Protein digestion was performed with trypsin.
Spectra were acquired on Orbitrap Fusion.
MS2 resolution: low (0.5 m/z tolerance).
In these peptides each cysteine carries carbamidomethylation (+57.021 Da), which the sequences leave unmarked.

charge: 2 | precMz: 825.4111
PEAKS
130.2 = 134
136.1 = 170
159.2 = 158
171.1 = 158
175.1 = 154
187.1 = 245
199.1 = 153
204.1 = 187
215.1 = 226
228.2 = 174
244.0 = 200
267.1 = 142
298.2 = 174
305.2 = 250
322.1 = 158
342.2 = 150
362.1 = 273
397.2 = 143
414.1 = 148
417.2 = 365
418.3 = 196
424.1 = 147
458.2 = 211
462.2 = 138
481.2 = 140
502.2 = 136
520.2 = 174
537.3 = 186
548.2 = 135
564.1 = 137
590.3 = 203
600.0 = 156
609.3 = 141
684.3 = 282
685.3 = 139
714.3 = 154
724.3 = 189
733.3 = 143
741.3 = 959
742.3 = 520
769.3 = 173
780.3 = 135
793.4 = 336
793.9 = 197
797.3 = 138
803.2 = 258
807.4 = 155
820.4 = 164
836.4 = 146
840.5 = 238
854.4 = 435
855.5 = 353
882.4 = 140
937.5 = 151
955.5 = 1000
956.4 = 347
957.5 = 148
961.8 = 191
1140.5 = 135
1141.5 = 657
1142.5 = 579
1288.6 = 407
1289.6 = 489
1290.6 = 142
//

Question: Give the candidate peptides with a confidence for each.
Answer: TLM(ox)FWTIGFSQFR
Confidence: confident

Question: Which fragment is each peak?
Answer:
159.2	imm(W)
175.1	y1
187.1	a2
215.1	b2
305.2	y2-NH3
322.1	y2
362.1	b3
481.2	a4
520.2	y4-NH3
537.3	y4
684.3	y5
685.3	y5 isotope
724.3	y6-NH3
741.3	y6
742.3	y6 isotope
836.4	y7-H2O
854.4	y7
937.5	y8-H2O
955.5	y8
956.4	y8 isotope
1141.5	y9
1142.5	y9 isotope
1288.6	y10

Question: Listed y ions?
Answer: y1, y2, y4, y5, y6, y7, y8, y9 and y10.

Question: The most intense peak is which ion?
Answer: At m/z 955.5 the ion is y8, which denotes the last 8 residues (TIGFSQFR), charge 1+.

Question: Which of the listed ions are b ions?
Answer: b2 and b3.

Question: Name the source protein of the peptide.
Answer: Protein translocase subunit SecD (secD, Q10UU4), residues 439 to 451.